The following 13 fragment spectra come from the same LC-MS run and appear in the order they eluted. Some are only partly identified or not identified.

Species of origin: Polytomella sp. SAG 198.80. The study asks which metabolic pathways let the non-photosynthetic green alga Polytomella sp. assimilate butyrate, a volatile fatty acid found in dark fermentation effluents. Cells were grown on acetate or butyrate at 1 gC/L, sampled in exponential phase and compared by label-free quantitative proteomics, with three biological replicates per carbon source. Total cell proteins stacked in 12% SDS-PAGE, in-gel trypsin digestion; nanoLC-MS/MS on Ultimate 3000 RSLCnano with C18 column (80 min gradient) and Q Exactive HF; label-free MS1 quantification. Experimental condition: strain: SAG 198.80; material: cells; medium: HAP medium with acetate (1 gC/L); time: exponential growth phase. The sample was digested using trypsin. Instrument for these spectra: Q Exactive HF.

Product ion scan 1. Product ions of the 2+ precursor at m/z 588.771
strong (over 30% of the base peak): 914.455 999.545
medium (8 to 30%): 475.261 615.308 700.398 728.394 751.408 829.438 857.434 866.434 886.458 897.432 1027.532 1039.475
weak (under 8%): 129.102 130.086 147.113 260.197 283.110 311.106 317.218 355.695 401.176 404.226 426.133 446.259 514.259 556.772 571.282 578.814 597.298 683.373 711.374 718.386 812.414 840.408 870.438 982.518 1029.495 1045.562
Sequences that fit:
1. M[Oxidation]YDYLAATGR	0.90
Measured neutral mass: 1175.527 Da | Order not fixed by the main ion series: Y4-L5, A7-R10
Identified fragments: 866.434 = y8; 751.408 = y7; 475.261 = y5; 1029.495 = y9; 426.133 = b3; 283.110 = a2; 404.226 = y4; 311.106 = b2; 556.772 = precursor-CH4SO^2
Another precursor seems to contribute: RDELTLEGIK/2 at m/z 587.32, with 147.113 = y1; 260.197 = y2; 317.218 = y3; 401.176 = b3; 446.259 = y4; 514.259 = b4; 615.308 = b5; 728.394 = b6; 857.434 = b7; 914.455 = b8

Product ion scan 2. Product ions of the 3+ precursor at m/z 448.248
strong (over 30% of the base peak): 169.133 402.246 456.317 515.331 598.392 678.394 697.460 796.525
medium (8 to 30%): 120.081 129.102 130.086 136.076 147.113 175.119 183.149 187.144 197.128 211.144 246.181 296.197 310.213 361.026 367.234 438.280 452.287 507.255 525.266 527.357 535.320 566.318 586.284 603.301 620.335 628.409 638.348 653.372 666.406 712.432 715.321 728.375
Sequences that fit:
1. KNDVEEIIINR	0.90
Source protein: Uncharacterized protein (PPAR00522_LOCUS12411, A0A7S0V3V6) | Position in protein: 284-294 | Measured neutral mass: 1341.722 Da | Order not fixed by the main ion series: K1-E5, I9-N10
Identified fragments: 515.331 = y4; 402.246 = y3; 175.119 = y1; 715.321 = b6; 586.284 = b5; 628.409 = y5

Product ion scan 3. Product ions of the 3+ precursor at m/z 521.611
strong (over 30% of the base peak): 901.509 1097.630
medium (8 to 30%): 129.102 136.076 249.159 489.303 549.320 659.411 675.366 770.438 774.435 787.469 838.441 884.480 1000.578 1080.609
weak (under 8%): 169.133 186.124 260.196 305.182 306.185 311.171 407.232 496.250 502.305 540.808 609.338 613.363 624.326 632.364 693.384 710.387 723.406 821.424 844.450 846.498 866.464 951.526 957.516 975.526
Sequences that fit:
1. TIANNAGVEGYVAVGK	0.60
2. something unlisted	0.40
Measured neutral mass: 1561.811 Da
Identified fragments: 129.102 = y1-H2O; 136.076 = immonium Y; 186.124 = y2-H2O; 693.384 = y7; 496.250 = b5-H2O

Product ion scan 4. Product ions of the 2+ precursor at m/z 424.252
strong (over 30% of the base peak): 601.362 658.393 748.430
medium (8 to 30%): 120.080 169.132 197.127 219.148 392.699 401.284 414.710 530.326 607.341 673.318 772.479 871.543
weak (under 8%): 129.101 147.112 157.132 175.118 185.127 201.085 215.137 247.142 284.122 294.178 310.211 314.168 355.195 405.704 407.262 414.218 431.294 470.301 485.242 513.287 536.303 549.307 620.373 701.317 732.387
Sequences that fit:
1. VFAELLR	0.99
Measured neutral mass: 846.489 Da | Order not fixed by the main ion series: none
Identified fragments: 601.362 = y5; 748.430 = y6; 530.326 = y4; 120.080 = immonium F; 219.148 = a2; 401.284 = y3; 314.168 = internal AEL; 175.118 = y1; 201.085 = internal AE; 247.142 = b2

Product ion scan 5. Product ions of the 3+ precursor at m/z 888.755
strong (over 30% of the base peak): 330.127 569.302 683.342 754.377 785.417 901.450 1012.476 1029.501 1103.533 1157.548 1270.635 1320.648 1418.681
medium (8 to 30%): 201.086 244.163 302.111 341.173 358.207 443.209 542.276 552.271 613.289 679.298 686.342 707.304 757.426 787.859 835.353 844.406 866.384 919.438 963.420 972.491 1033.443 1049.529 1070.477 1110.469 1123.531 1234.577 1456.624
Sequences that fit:
1. AEELVASTPDAYM[Oxidation]LQQFANPNNPK	0.99
Source protein: Cysteine synthase (A6XGU9) | Position in protein: 143-166 | Measured neutral mass: 2663.243 Da | Order not fixed by the main ion series: A1-E2, A6-M13, P20-N21, P23-K24
Identified fragments: 569.302 = y5; 901.450 = y8; 1270.635 = y11; 1029.501 = y9; 754.377 = y7; 1157.548 = y10; 683.342 = y6; 330.127 = b3; 1012.476 = y9-NH3; 443.209 = b4; 542.276 = b5; 552.271 = y5-NH3; 201.086 = b2; 341.173 = y3-NH3; 244.163 = y2; 358.207 = y3; 707.304 = internal PDAYM[Oxidation]L

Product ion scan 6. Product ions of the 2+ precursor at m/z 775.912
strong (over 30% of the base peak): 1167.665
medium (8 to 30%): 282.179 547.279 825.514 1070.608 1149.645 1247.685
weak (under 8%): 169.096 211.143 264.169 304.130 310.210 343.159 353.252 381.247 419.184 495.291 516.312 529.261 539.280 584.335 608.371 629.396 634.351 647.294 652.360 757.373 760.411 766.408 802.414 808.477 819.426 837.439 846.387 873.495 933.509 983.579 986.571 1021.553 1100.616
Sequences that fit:
1. M[Oxidation]GVFNIINEELKK	0.90
Source protein: Uncharacterized protein (PPAR00522_LOCUS8147, A0A6U0UXS4) | Position in protein: 84-96 | Measured neutral mass: 1549.809 Da | Order not fixed by the main ion series: M1-V3, N8-K13
Identified fragments: 1247.685 = y10; 873.495 = y7; 1100.616 = y9; 986.571 = y8; 760.411 = y6; 304.130 = b3
Another precursor seems to contribute: APLVPSGTPVINALAK/2 at m/z 774.46, with 169.096 = b2; 282.179 = b3; 381.247 = b4; 516.312 = y5; 825.514 = y8; 983.579 = y10; 1070.608 = y11; 1167.665 = y12

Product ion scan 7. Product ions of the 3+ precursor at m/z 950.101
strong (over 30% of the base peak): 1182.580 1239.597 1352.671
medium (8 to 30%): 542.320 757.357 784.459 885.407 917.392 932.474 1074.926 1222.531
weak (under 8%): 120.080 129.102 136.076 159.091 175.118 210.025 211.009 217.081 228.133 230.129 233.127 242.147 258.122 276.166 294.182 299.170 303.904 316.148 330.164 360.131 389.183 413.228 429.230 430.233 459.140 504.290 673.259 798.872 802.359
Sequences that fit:
1. WAAC[Carbamidomethyl]QALGQM[Oxidation]FTDLGPSLQSQEHTR	0.90
Source protein: TOG domain-containing protein (PPAR00522_LOCUS16125, A0A7S0VCH6) | Position in protein: 434-458 | Measured neutral mass: 2847.281 Da | Order not fixed by the main ion series: W1-A2, A3-D13, P16-L18, S20-E22
Identified fragments: 1239.597 = y11; 1182.580 = y10; 1352.671 = y12; 757.357 = y6; 885.407 = y7; 175.118 = y1; 360.131 = internal AC[Carbamidomethyl]Q; 258.122 = b2; 413.228 = y3; 217.081 = internal TD; 330.164 = internal TDL; 159.091 = immonium W; 299.170 = internal LGQ; 276.166 = y2; 230.129 = a2; 242.147 = internal LQ; 120.080 = immonium F

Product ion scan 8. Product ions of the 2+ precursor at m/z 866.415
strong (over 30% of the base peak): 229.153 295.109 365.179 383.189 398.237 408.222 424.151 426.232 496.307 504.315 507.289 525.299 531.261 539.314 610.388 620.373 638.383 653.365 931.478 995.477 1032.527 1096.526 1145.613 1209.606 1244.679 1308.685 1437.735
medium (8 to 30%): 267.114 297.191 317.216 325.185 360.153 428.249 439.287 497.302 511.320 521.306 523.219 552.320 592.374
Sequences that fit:
1. M[Oxidation]FEVLTSQM[Oxidation]EPLFK	0.90
Source protein: Plastid triose phosphate isomerase (A6XGS7) | Position in protein: 173-186 | Measured neutral mass: 1730.815 Da | Order not fixed by the main ion series: M1-F2, S7-E10, P11-K14
Identified fragments: 1145.613 = y10-CH4SO; 504.315 = y4; 1096.526 = y9; 424.151 = b3; 1032.527 = y9-CH4SO; 1209.606 = y10; 1244.679 = y11-CH4SO; 995.477 = y8; 931.478 = y8-CH4SO; 1308.685 = y11; 295.109 = b2; 1437.735 = y12; 523.219 = b4; 267.114 = a2; 360.153 = b3-CH4SO

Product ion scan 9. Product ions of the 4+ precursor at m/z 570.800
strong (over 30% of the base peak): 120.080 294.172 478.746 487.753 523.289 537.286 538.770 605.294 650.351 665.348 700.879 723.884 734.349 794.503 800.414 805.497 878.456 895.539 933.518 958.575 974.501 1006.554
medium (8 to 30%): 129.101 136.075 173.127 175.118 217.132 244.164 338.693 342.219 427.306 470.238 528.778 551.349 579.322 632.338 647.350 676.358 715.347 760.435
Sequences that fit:
1. AHKIEPPSNVVETNVEELFK	0.90
Source protein: Pyruvate dehydrogenase E1 component subunit alpha (PPAR00522_LOCUS11481, A0A7S0UY10) | Position in protein: 46-65 | Measured neutral mass: 2279.171 Da | Order not fixed by the main ion series: A1-E5, P7-N9, V11-T13, N14-V15, E16-K20
Identified fragments: 487.753 = b9^2; 537.286 = b10^2; 665.348 = y5; 878.456 = y7; 974.501 = b9; 478.746 = b9-H2O^2; 120.080 = immonium F; 579.322 = b5; 129.101 = y1-H2O; 528.778 = b10-NH3^2; 338.693 = b6^2; 217.132 = b4-NH3^2

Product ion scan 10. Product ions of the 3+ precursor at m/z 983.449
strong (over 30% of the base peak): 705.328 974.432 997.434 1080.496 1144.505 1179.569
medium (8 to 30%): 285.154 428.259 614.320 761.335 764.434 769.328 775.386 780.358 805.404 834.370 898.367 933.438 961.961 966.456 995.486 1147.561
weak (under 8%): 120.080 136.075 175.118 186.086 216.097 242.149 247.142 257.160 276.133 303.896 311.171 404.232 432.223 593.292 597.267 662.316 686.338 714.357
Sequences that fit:
1. QGVVTM[Oxidation]EESKTAEDALVFVEGM[Oxidation]QFDR	0.90
Source protein: Uncharacterized protein (PPAR00522_LOCUS17685, A0A7S0VJG3) | Position in protein: 207-232 | Measured neutral mass: 2947.325 Da | Order not fixed by the main ion series: Q1-G2, V4-D14, A15-V17, G21-D25
Identified fragments: 1144.505 = y9; 997.434 = y8; 705.328 = y6-CH4SO; 1179.569 = y10-CH4SO; 898.367 = y7; 769.328 = y6; 933.438 = y8-CH4SO; 834.370 = y7-CH4SO; 285.154 = b3; 714.357 = y12^2; 175.118 = y1; 186.086 = b2; 120.080 = immonium F; 257.160 = a3

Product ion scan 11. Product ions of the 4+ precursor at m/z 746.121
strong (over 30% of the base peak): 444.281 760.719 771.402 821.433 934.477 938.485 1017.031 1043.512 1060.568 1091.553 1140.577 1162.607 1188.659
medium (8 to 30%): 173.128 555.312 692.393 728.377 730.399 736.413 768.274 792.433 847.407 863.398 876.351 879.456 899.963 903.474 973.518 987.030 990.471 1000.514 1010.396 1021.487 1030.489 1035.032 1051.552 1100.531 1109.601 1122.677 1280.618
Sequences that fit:
1. KDMM[Oxidation]DMLEFAGLHGVKPMIETFPLSK	0.30
2. KDMMDM[Oxidation]LEFAGLHGVKPMIETFPLSK	0.30
3. KDM[Oxidation]MDMLEFAGLHGVKPMIETFPLSK	0.30
The doubt is over which residue is modified.
Source protein: Enoyl reductase (ER) domain-containing protein (PPAR00522_LOCUS15430, A0A7S0VAU5) | Position in protein: 374-399 | Measured neutral mass: 2980.455 Da
Identified fragments (best match): 1162.607 = y10; 821.433 = y7; 444.281 = y4; 792.433 = y14^2; 1010.396 = b8; 692.393 = y6; 768.274 = b6

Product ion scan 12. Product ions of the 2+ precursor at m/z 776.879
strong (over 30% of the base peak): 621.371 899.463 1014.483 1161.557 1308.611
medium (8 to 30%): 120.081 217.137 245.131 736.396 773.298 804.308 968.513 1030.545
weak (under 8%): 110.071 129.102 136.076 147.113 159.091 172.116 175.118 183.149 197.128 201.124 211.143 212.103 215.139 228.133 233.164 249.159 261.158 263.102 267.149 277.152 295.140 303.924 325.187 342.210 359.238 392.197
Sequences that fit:
1. MLFFDYDYVLAR	0.99
Source protein: Alpha,alpha-trehalose-phosphate synthase (UDP-forming) (PPAR00522_LOCUS19753, A0A7S0VJU0) | Position in protein: 578-589 | Measured neutral mass: 1551.743 Da | Order not fixed by the main ion series: M1-L2, Y8-V9, L10-A11
Identified fragments: 1161.557 = y9; 1308.611 = y10; 1014.483 = y8; 899.463 = y7; 621.371 = y5; 217.137 = a2; 736.396 = y6; 120.081 = immonium F; 245.131 = b2; 175.118 = y1; 136.076 = immonium Y; 392.197 = b3; 359.238 = y3; 342.210 = y3-NH3; 233.164 = internal LF-CO; 261.158 = internal LF; 263.102 = internal FD

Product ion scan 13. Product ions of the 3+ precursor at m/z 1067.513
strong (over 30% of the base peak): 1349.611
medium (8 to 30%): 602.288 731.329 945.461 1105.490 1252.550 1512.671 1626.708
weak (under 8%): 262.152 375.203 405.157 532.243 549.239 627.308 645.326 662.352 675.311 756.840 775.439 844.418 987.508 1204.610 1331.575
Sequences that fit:
1. SSLFNLLTEQAVAAENYPFC[Carbamidomethyl]TIEPNESR	0.90
Source protein: Obg-like ATPase homolog (PPAR00522_LOCUS8936, A0A7S0UYI7) | Position in protein: 38-65 | Measured neutral mass: 3199.517 Da | Order not fixed by the main ion series: S1-L6, T8-A11, V12-E15, P24-E26, S27-R28
Identified fragments: 1349.611 = y11; 602.288 = y5; 1105.490 = y9; 731.329 = y6; 945.461 = y8; 1626.708 = y13; 1252.550 = y10; 1512.671 = y12; 1204.610 = b11; 844.418 = y7; 675.311 = y11^2; 662.352 = b6; 645.326 = b6-NH3; 987.508 = b9-H2O; 756.840 = y12^2; 775.439 = b7; 532.243 = b5-NH3; 375.203 = internal LFN; 262.152 = y2; 405.157 = internal PFC[Carbamidomethyl]